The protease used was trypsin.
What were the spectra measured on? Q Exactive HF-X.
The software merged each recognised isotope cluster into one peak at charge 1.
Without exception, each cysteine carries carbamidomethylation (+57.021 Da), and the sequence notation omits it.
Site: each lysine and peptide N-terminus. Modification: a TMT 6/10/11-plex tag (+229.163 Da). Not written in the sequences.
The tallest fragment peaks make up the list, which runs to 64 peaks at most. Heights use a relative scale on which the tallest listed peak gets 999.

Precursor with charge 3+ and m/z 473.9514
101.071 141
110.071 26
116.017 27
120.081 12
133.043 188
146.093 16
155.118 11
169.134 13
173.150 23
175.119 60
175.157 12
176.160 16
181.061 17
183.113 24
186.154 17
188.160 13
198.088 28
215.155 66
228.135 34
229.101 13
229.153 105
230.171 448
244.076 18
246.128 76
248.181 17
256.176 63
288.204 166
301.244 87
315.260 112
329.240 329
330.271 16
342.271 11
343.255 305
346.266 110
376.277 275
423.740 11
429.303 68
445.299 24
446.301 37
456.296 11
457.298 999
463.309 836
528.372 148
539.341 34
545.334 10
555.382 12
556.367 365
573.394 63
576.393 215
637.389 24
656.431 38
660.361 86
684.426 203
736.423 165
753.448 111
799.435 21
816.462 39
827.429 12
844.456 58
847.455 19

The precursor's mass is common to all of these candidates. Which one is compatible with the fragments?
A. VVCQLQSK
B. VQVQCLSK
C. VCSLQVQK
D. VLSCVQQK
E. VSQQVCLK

B fits best.

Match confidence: 0.99
Fragment ions:
* 376.277 = y1
* 463.309 = y2
* 576.393 = y3
* 736.423 = y4
* 329.240 = b1
* 457.298 = b2
* 556.367 = b3
* 684.426 = b4
* 844.456 = b5
* 445.299 = y2-H2O
* 847.455 = y5-NH3
* 423.740 = y5-H2O^2+
* 539.341 = b3-NH3
* 827.429 = b5-NH3
* 301.244 = a1
* 429.303 = a2
* 528.372 = a3
* 656.431 = a4
* 816.462 = a5
* 228.135 = internal QV
* 101.071 = imm(Q)
* 133.043 = imm(C(cam))
* 230.171 = whole tag